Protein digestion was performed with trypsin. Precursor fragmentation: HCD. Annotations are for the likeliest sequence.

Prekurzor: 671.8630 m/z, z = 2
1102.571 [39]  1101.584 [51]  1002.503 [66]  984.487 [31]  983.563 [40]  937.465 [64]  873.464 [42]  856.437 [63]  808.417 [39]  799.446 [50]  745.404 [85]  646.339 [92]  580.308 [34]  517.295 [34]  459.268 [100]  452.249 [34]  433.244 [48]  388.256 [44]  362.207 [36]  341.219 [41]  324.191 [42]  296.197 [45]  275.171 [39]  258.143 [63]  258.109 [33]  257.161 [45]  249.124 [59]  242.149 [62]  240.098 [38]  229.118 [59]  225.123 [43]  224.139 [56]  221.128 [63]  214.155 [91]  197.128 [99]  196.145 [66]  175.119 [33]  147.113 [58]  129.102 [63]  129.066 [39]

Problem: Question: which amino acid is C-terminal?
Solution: Residue: lysine (K).

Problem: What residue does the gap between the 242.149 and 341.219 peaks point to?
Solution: The gap comes to 99.070. The residue that fits is valine (V), residue mass 99.068.

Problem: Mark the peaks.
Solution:
| m/z | ion |
|---|---|
| 147.113 | y1 |
| 275.171 | y2 |
| 388.256 | y3 |
| 517.295 | y4 |
| 646.339 | y5 |
| 745.404 | y6 |
| 873.464 | y7 |
| 1002.503 | y8 |
| 1101.584 | y9 |
| 242.149 | b2 |
| 341.219 | b3 |
| 129.102 | y1-H2O |
| 257.161 | y2-H2O |
| 258.143 | y2-NH3 |
| 856.437 | y7-NH3 |
| 984.487 | y8-H2O |
| 224.139 | b2-H2O |
| 225.123 | b2-NH3 |
| 324.191 | b3-NH3 |
| 452.249 | b4-H2O |
| 580.308 | b5-H2O |
| 808.417 | b7-H2O |
| 937.465 | b8-H2O |
| 214.155 | a2 |
| 229.118 | int VE |
| 240.098 | int EQ-H2O |
| 258.109 | int EQ |

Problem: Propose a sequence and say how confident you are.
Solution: QLVEQVEQ[+0.9840]IQK
Probability correct: 99%

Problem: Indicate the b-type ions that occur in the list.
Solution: b2 and b3.

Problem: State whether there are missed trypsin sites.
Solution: No.

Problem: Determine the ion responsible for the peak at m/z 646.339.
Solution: The peak at m/z 646.339 is assigned to y5, which represents the last 5 residues (EQIQK), charge 1+.